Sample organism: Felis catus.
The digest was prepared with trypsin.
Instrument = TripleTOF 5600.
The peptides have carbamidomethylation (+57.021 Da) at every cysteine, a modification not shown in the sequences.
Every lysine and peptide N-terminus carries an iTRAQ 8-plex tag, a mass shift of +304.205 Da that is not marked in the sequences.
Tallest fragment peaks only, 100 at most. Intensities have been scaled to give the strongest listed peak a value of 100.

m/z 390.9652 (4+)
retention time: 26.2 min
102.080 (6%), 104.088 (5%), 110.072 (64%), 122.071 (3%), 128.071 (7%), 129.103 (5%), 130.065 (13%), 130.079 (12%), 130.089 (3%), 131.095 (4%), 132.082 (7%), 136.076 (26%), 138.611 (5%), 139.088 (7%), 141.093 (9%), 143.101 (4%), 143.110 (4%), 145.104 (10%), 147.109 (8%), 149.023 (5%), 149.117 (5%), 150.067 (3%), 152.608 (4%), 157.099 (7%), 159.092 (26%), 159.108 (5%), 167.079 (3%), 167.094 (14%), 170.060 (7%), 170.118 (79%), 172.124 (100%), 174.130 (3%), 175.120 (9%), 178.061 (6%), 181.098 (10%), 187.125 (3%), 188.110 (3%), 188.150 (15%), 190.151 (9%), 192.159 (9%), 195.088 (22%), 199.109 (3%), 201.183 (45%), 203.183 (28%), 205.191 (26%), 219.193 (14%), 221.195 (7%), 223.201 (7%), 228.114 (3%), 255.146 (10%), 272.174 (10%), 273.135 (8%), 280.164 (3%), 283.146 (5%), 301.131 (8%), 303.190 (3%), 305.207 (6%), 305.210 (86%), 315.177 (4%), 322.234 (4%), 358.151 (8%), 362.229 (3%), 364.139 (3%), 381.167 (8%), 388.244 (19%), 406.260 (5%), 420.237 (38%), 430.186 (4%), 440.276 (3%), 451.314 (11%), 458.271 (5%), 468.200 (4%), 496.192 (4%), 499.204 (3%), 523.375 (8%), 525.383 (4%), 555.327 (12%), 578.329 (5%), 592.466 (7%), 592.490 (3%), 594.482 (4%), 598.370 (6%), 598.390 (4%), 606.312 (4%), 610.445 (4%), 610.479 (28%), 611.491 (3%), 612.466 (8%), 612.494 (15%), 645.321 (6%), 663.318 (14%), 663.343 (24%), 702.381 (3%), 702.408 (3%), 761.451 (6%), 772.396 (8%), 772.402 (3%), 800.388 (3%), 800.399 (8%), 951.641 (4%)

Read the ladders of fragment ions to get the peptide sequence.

At charge 4+, a precursor m/z of 390.9652 gives a neutral mass of 1559.832 Da.

Take water plus a proton (19.018) as the start and read the y series from the C-terminus:
y1 451.314: +432.296 = K(+304.21)
y2 598.390: +147.076 = F
y3 761.451: +163.061 = Y
Gap from the last y ion to MH+: 799.39 = a gap (residues unknown)

b series, N-terminal residue first, counted from a proton (1.007):
b1 420.237: +419.230 = D with the terminal +304.21
b2 606.312: +186.075 = W
b3 663.343: +57.031 = G
b4 800.399: +137.056 = H
Last b ion to whole peptide (MH+, less water): 742.43 = a gap (residues unknown)

The match is DWGHYFK (calculated mass 1559.835 Da).

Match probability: 99%
Marked peaks:
ion	m/z
tag ion	305.210
immonium H	110.072
b1	420.237
immonium W	159.092
immonium Y	136.076
b3	663.343
y1	451.314
b4	800.399
b3-H2O	645.321
y3	761.451
a2	578.329
y2	598.390
b2	606.312
a4	772.402